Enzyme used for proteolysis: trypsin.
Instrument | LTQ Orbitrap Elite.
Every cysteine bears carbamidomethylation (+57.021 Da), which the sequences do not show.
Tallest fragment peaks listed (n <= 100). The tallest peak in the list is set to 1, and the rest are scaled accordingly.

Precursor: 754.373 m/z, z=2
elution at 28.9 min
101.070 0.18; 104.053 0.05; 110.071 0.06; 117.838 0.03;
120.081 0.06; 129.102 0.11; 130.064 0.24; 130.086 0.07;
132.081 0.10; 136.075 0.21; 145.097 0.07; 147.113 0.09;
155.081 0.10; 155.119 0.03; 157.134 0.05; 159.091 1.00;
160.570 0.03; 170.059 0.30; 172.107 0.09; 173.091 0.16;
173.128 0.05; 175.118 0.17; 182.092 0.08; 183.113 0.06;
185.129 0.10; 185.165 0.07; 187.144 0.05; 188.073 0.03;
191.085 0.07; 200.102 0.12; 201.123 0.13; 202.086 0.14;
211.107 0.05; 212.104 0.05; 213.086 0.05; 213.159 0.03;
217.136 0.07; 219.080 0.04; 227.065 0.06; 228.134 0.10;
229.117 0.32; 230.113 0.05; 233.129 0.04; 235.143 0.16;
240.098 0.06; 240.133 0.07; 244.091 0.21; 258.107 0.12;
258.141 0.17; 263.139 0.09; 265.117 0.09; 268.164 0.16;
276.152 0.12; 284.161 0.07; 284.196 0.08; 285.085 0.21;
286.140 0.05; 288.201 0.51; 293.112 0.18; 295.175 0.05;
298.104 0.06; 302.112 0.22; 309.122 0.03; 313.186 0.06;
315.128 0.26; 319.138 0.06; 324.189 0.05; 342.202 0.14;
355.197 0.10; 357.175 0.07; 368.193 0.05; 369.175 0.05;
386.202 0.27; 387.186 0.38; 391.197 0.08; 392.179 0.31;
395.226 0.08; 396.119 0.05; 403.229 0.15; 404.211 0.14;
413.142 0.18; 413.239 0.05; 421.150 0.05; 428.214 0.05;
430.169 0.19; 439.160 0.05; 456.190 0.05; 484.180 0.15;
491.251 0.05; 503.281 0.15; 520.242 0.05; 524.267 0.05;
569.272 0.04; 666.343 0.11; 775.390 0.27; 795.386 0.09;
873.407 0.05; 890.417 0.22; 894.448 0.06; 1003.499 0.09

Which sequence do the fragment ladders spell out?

From precursor m/z 754.373 and charge 2+, the neutral mass comes to 1506.731 Da.

y series | from C-terminus | start H2O + H+ (19.018):
y1 147.113: +128.095 = K
y2 276.152: +129.039 = E
y3 404.211: +128.059 = Q
y4 503.281: +99.070 = V
y5 666.343: +163.062 = Y
y6 795.386: +129.043 = E
y7 894.448: +99.062 = V
Delta mass, final y ion to intact peptide (MH+): 613.29 = an unread stretch

From a start of one proton (1.007), the b ions read from the N-terminal end:
b2 302.112: +301.105 = a gap that may be D + W (this step gives no order)
b3 430.169: +128.057 = Q

Across the two ladders, b 430.169 to the complement of y 894.448: 184.13 = a gap that may be A + L/I (this step gives no order)

Result: <gap 301.105>Q<gap 184.13>VEYVQEK, incomplete where a mass is shown.

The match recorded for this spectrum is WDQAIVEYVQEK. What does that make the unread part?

301.105 = WD (calculated 301.106)
184.13 = AI (calculated 184.121)
The whole peptide comes to 1506.735 Da, against 1506.731 measured.

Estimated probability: 99%
Peak identities:
| m/z | ion |
|---|---|
| 101.070 | Q immonium |
| 129.102 | y1-H2O |
| 130.086 | y1-NH3 |
| 136.075 | Y immonium |
| 147.113 | y1 |
| 159.091 | W immonium |
| 258.141 | y2-H2O |
| 276.152 | y2 |
| 284.196 | int AIV |
| 302.112 | b2 |
| 313.186 | int QAI |
| 315.128 | int DQA |
| 324.189 | int IVE-H2O |
| 342.202 | int IVE |
| 357.175 | int VQE |
| 386.202 | y3-H2O |
| 387.186 | y3-NH3 |
| 391.197 | int YVQ |
| 392.179 | int VEY |
| 404.211 | y3 |
| 413.142 | b3-NH3 |
| 413.239 | int AIVE |
| 428.214 | int DQAI |
| 430.169 | b3 |
| 484.180 | b4-NH3 |
| 503.281 | y4 |
| 666.343 | y5 |
| 795.386 | y6 |
| 894.448 | y7 |